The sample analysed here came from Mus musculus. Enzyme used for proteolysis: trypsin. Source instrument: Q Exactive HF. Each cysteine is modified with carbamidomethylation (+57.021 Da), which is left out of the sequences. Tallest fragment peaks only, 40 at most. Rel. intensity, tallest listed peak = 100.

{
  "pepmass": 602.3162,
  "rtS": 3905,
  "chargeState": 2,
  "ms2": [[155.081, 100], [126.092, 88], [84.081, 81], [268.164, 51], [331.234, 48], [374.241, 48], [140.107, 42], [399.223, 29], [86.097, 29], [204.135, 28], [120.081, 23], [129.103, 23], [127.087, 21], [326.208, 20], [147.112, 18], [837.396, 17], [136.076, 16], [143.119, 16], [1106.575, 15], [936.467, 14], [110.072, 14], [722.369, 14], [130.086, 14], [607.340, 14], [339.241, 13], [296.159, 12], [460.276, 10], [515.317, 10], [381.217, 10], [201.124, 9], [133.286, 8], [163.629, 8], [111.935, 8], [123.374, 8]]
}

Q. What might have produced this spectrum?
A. PGLVDDFEK(prop)K (very likely)

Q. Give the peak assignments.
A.
Imm-K-17: 84.081
Imm-L/I: 86.097
Imm-F: 120.081
a2: 127.087
y1-18: 129.103
y1-17: 130.086
y1: 147.112
b2: 155.081
b3: 268.164
y2: 331.234
y3: 460.276
y4: 607.340
y5: 722.369
y6: 837.396
y7: 936.467
y9: 1106.575

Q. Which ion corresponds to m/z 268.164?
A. Identity of m/z 268.164: b3 - the first 3 residues (PGL), charge 1+.

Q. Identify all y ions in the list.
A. y1, y2, y3, y4, y5, y6, y7 and y9.